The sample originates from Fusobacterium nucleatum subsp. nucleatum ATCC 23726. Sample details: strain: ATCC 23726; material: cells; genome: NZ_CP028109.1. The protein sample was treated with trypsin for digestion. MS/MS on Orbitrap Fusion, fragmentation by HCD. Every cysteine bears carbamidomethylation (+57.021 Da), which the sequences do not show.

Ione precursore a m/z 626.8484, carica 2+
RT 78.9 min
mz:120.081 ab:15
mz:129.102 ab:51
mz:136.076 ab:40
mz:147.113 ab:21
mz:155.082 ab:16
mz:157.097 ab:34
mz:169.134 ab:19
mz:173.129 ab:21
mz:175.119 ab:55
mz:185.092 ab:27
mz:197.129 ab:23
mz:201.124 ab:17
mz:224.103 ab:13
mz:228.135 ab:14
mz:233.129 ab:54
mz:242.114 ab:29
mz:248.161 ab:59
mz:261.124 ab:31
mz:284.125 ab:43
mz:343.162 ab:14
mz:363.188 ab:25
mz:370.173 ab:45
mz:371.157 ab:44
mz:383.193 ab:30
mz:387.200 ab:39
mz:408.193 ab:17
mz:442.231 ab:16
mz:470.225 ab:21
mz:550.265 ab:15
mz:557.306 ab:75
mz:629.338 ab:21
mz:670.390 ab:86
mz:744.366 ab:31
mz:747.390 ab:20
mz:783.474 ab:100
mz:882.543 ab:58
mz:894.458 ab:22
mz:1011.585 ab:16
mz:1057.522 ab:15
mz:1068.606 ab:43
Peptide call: SPGEVIIGIPDR, probability 99%
Modifications: none | Theoretical neutral mass: 1251.6823 Da | Matched intensity: 60% | Cleavages seen: 8 of 11 | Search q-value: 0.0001 | Species: Fusobacterium nucleatum | Observed mass: 1251.682 Da | Order not shown by the fragments: S1-P2, G8-I9, P10-D11
Annotated peaks: [(155.082, "int PG"), (157.097, "a2"), (175.119, "y1"), (185.092, "b2"), (224.103, "b3-H2O"), (242.114, "b3"), (284.125, "int PGE"), (343.162, "a4"), (370.173, "y3-NH3"), (371.157, "b4"), (383.193, "int PGEV"), (387.200, "y3"), (442.231, "a5"), (470.225, "b5"), (557.306, "y5"), (670.390, "y6"), (783.474, "y7"), (882.543, "y8"), (1011.585, "y9"), (1068.606, "y10")]